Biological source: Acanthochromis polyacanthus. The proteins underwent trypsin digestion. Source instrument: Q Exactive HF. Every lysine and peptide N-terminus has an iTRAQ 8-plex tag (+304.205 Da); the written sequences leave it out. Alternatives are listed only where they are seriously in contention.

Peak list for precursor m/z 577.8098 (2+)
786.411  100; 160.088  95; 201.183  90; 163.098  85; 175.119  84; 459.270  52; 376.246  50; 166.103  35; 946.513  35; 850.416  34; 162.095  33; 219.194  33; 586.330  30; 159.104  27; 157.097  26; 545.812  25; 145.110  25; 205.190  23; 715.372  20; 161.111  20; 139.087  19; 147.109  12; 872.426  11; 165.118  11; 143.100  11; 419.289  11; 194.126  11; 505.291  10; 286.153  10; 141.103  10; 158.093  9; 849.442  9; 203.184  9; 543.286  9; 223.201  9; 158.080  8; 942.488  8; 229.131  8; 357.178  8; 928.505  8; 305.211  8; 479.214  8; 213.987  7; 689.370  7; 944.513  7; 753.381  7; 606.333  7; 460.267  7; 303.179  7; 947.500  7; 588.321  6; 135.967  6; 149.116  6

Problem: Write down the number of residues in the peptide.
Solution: Peptide length = 7 residues.

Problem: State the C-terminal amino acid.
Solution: Arginine, symbol R.

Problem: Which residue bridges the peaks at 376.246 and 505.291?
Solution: The residue matching the gap of 129.045 is glutamate (E), residue mass 129.043.

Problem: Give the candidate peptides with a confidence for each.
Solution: AETM[+15.9949]VQR
Match probability: 99%

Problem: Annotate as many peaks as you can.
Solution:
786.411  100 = ?; 160.088  95 = ?; 201.183  90 = ?; 163.098  85 = ?; 175.119  84 = y1; 459.270  52 = ?; 376.246  50 = b1; 166.103  35 = ?; 946.513  35 = ?; 850.416  34 = ?; 162.095  33 = ?; 219.194  33 = ?; 586.330  30 = y5-CH4SO; 159.104  27 = ?; 157.097  26 = ?; 545.812  25 = p-CH4SO++; 145.110  25 = ?; 205.190  23 = ?; 715.372  20 = y6-CH4SO; 161.111  20 = ?; 139.087  19 = ?; 147.109  12 = ?; 872.426  11 = ?; 165.118  11 = ?; 143.100  11 = ?; 419.289  11 = ?; 194.126  11 = ?; 505.291  10 = b2; 286.153  10 = y2-NH3; 141.103  10 = ?; 158.093  9 = y1-NH3; 849.442  9 = ?; 203.184  9 = ?; 543.286  9 = ?; 223.201  9 = ?; 158.080  8 = ?; 942.488  8 = ?; 229.131  8 = ?; 357.178  8 = ?; 928.505  8 = ?; 305.211  8 = cleaved tag; 479.214  8 = ?; 213.987  7 = ?; 689.370  7 = ?; 944.513  7 = ?; 753.381  7 = b4; 606.333  7 = b3; 460.267  7 = ?; 303.179  7 = y2; 947.500  7 = ?; 588.321  6 = b3-H2O; 135.967  6 = ?; 149.116  6 = ?